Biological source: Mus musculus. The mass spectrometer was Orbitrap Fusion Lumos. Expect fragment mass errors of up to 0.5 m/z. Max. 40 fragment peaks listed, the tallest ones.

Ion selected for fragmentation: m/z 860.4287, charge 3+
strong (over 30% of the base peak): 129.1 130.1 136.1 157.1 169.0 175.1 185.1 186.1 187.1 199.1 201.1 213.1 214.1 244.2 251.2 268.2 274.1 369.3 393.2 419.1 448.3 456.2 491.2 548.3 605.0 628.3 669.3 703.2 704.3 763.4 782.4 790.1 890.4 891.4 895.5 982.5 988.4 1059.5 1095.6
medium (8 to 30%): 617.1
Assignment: none found